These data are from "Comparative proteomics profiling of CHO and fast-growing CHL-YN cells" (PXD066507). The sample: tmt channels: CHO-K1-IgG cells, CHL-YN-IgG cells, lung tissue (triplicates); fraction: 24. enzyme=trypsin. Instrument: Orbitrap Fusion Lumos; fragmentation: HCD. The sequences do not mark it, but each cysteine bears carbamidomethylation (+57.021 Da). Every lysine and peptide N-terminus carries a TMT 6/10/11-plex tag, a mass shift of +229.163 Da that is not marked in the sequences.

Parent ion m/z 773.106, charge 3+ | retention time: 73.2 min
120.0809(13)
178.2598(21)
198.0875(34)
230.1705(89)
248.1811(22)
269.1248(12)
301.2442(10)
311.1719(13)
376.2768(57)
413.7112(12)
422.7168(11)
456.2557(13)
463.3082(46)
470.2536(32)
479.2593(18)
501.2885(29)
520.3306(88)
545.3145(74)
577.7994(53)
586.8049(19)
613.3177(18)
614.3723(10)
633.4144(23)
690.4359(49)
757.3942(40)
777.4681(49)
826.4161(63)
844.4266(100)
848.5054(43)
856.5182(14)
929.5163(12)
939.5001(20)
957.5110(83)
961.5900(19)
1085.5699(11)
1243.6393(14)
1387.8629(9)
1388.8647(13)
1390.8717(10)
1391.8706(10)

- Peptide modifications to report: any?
  Modifications to report: none.

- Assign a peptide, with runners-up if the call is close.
  SIDPDSIQSALLASGLGSK - 99%

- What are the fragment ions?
  y1 (376.2768); y2 (463.3082); y3 (520.3306); y4 (633.4144); y5 (690.4359); y6 (777.4681); y7 (848.5054); y8 (961.5900); b3 (545.3145); b5 (757.3942); b6 (844.4266); b7 (957.5110); b8 (1085.5699); b10 (1243.6393); b6-18 (826.4161); b7-18 (939.5001); a7 (929.5163); tag ion (230.1705)

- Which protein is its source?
  Protein strawberry notch homolog 1 (Sbno1, A0A8C2MLK1), residues 793 to 811; number of other genes with the same peptide: 1.